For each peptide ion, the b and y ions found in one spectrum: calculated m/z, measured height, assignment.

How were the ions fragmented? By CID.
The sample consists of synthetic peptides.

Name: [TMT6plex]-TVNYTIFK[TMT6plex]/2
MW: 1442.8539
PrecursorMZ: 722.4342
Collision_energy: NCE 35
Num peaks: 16
331.218 390 b1
376.276 500 y1
430.286 370 b2
507.795 10 y6 2+
523.344 999 y2
544.329 519 b3
557.329 10 y7 2+
636.428 490 y3
707.393 430 b4
737.476 679 y4
808.440 500 b5
900.539 480 y5
921.524 529 b6
1014.582 729 y6
1068.593 330 b7
1113.651 440 y7

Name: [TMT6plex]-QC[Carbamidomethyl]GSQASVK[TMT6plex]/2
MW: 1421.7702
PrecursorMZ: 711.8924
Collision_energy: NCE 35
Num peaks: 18
358.229 749 b1
376.276 999 y1
453.266 80 y7 2+
475.344 260 y2
518.259 320 b2
533.282 30 y8 2+
562.376 769 y3
575.281 160 b3
633.413 709 y4
662.313 430 b4
761.472 270 y5
790.372 420 b5
848.504 120 y6
861.409 789 b6
905.525 549 y7
948.441 599 b7
1047.509 609 b8
1065.556 989 y8

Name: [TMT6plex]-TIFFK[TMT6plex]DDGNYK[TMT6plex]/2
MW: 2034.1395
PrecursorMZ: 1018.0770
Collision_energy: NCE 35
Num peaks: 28
331.218 50 b1
376.276 70 y1
444.302 50 b2
539.339 80 y2
591.370 80 b3
605.865 50 b6 2+
649.361 20 y7 2+
653.382 20 y3
663.379 120 b7 2+
710.403 999 y4
722.895 60 y8 2+
738.439 40 b4
748.911 40 b9 2+
796.430 90 y9 2+
825.430 500 y5
830.443 60 b10 2+
852.972 70 y10 2+
940.457 330 y6
1095.697 100 b5
1210.724 480 b6
1297.715 90 y7
1325.751 989 b7
1382.772 20 b8
1444.784 90 y8
1496.815 70 b9
1591.852 110 y9
1659.878 70 b10
1704.936 60 y10

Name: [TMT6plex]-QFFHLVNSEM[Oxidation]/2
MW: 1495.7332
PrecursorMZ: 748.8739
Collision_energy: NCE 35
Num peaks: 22
295.096 50 y2
358.229 40 b1
382.128 80 y3
451.758 380 b5 2+
496.171 180 y4
501.292 340 b6 2+
505.297 100 b2
558.314 709 b7 2+
595.239 140 y5
601.830 210 b8 2+
652.366 519 b3
666.351 819 b9 2+
708.323 440 y6
789.424 500 b4
845.382 130 y7
902.509 629 b5
992.451 40 y8
1001.577 999 b6
1115.620 210 b7
1139.519 30 y9
1202.652 50 b8
1331.695 30 b9

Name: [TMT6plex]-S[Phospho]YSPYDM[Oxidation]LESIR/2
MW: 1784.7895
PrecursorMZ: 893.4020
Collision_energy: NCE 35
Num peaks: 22
288.203 30 y2
375.235 210 y3
397.169 150 b1
504.278 90 y4
521.747 30 y8 2+
560.232 60 b2
570.274 30 y9 2+
617.362 110 y5
647.264 150 b3
744.317 90 b4
764.397 999 y6
879.424 100 y7
907.380 70 b5
1022.407 869 b6
1042.487 60 y8
1139.540 899 y9
1169.442 20 b7
1226.572 270 y10
1282.526 50 b8
1389.635 240 y11
1411.569 130 b9
1611.685 30 b11

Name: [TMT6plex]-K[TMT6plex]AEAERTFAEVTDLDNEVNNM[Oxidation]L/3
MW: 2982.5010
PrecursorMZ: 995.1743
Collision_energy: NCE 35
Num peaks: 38
393.180 40 y3
394.258 30 b3 2+
494.297 20 b5 2+
507.223 71 y4
572.348 40 b6 2+
587.428 50 b1
606.292 50 y5
622.872 20 b7 2+
658.465 20 b2
696.406 81 b8 2+
731.925 172 b9 2+
735.334 20 y6
787.508 111 b3
796.446 394 b10 2+
845.980 232 b11 2+
849.377 91 y7
858.545 81 b4
896.504 131 b12 2+
954.017 999 b13 2+
964.404 202 y8
1010.559 343 b14 2+
1068.073 807 b15 2+
1077.488 61 y9
1125.094 111 b16 2+
1143.689 10 b6
1163.529 20 y20 2+
1189.616 605 b17 2+
1192.515 40 y10
1199.047 20 y21 2+
1239.150 989 b18 2+
1244.736 10 b7
1293.563 40 y11
1296.171 454 b19 2+
1353.193 252 b20 2+
1392.631 20 y12
1426.710 10 b21 2+
1591.884 10 b10
1592.711 10 y14

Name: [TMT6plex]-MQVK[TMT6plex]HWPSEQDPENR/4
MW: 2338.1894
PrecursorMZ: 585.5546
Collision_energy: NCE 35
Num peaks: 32
258.132 30 y4 2+
289.162 90 y2
361.211 140 b1
418.204 20 y3
423.583 300 b6 3+
455.934 130 b7 3+
465.541 10 y11 3+
473.301 220 b4 2+
484.944 60 b8 3+
487.712 10 y8 2+
489.269 30 b2
515.257 699 y4
527.959 200 b9 3+
536.239 360 y9 2+
541.831 999 b5 2+
570.645 200 b10 3+
608.987 509 b11 3+
629.278 110 y10 2+
630.284 90 y5
634.871 869 b6 2+
641.338 10 b12 3+
684.352 200 b13 3+
697.808 20 y11 2+
722.367 30 b14 3+
726.913 20 b8 2+
758.343 80 y6
791.434 60 b9 2+
855.464 20 b10 2+
887.385 40 y7
912.977 50 b11 2+
974.417 60 y8
1071.470 170 y9

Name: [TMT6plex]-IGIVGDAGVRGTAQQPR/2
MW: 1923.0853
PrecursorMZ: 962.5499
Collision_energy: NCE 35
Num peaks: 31
343.254 30 b1
400.276 90 b2
513.360 120 b3
528.289 10 y4
570.815 360 y11 2+
584.356 20 b10 2+
599.326 20 y5
612.428 80 b4
628.329 20 y12 2+
669.450 50 b5
700.374 30 y6
706.374 20 y14 2+
757.395 130 y7
762.938 40 b14 2+
784.477 999 b6
791.426 30 y16 2+
826.968 100 b15 2+
855.514 30 b7
875.494 140 b16 2+
912.535 50 b8
913.496 50 y8
1011.604 20 b9
1012.565 10 y9
1069.586 20 y10
1140.623 669 y11
1167.705 50 b10
1312.672 20 y13
1325.774 10 b12
1524.870 40 b14
1652.928 40 b15
1749.981 20 b16

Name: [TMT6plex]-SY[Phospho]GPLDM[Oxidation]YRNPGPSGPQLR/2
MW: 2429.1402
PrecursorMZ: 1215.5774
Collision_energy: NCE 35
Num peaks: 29
513.314 30 y4
560.232 10 b2
570.336 100 y5
617.253 30 b3
744.872 30 y13 2+
754.421 60 y7
811.442 20 y8
827.390 40 b5
907.454 20 y16 2+
908.495 450 y9
935.965 60 y17 2+
942.417 999 b6
959.424 10 b15 2+
1022.538 150 y10
1057.480 50 y18 2+
1071.979 10 b17 2+
1089.453 60 b7
1128.521 50 b18 2+
1178.639 50 y11
1252.516 20 b8
1341.702 50 y12
1408.617 80 b9
1488.738 579 y13
1522.660 200 b10
1603.765 30 y14
1676.734 30 b12
1716.849 10 y15
1870.923 10 y17
1917.840 20 b15

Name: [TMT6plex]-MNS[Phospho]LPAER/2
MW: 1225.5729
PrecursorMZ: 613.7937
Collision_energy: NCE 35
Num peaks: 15
175.119 40 y1
304.162 40 y2
361.211 80 b1
375.199 30 y3
376.671 40 y6 2+
433.692 10 y7 2+
472.251 999 y4
475.254 100 b2
585.336 999 y5
642.252 20 b3
752.334 30 y6
755.336 20 b4
866.377 30 y7
923.426 50 b6
1052.469 160 b7

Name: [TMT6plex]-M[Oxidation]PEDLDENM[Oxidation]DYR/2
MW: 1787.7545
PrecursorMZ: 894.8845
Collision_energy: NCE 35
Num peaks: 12
338.182 150 y2
377.206 40 b1
714.288 20 y5
718.328 80 b4
831.412 999 b5
843.330 110 y6
946.439 70 b6
1071.441 120 y8
1075.482 30 b7
1186.468 20 y9
1412.563 80 y11
1451.587 70 b10

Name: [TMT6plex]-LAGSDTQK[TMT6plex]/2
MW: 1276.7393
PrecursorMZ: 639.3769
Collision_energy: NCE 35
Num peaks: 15
343.254 330 b1
376.276 220 y1
414.291 220 b2
468.253 30 y7 2+
471.313 70 b3
504.334 100 y2
558.345 80 b4
605.382 999 y3
673.372 839 b5
720.409 70 y4
774.419 60 b6
807.441 80 y5
864.462 330 y6
902.478 110 b7
935.500 500 y7